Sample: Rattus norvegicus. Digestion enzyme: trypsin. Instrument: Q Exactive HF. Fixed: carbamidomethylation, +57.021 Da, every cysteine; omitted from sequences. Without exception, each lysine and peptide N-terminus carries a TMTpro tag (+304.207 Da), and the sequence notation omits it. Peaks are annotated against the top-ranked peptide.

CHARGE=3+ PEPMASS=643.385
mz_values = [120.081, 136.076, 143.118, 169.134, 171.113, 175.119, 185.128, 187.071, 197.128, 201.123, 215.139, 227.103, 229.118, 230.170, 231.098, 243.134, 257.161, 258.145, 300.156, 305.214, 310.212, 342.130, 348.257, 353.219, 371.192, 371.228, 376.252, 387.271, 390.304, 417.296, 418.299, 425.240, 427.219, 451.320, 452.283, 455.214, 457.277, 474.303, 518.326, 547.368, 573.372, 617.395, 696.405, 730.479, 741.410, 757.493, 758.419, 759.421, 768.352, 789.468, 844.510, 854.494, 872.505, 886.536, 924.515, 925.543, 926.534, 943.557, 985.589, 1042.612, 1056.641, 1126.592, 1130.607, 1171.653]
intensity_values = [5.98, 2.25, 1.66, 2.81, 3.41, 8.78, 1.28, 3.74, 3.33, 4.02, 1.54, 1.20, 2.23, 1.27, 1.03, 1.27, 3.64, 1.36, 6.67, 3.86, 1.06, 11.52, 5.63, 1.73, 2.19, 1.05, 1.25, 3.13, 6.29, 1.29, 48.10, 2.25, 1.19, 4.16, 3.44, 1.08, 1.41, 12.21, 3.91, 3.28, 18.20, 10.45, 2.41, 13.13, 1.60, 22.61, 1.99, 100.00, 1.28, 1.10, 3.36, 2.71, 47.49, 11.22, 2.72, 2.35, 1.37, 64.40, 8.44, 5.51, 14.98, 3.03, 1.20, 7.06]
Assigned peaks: 143.118 int(LG-CO) | 171.113 int(LG) | 175.119 y1+ | 185.128 int(IA) | 187.071 int(GE) | 201.123 int(SI) | 215.139 int(EI-CO) | 227.103 int(PE) | 229.118 int(DI) | 243.134 int(EI) | 257.161 y2-NH3+ | 258.145 int(AVS) | 300.156 int(LGE) | 305.214 tag ion | 342.130 int(PED) | 371.192 int(GEIA) | 371.228 int(IAVS) | 387.271 y3+ | 390.304 a1+ | 418.299 b1+ | 455.214 int(PEDI) | 457.277 y4-NH3+ | 474.303 y4+ | 573.372 y5+ | 741.410 b4-H2O+ | 757.493 y7+ | 759.421 b4+ | 844.510 a5+ | 854.494 b5-H2O+ | 872.505 b5+ | 886.536 y8+ | 925.543 y9-H2O+ | 926.534 y9-NH3+ | 943.557 y9+ | 985.589 b6+ | 1042.612 b7+ | 1056.641 y10+ | 1171.653 b8+
Call: IPEDILGEIAVSIVR
Match probability: 99%
Modifications: only the fixed ones; Share of listed intensity explained: 84%; From protein: mitogen-activated protein kinase kinase (Map2k3, F7EXM7)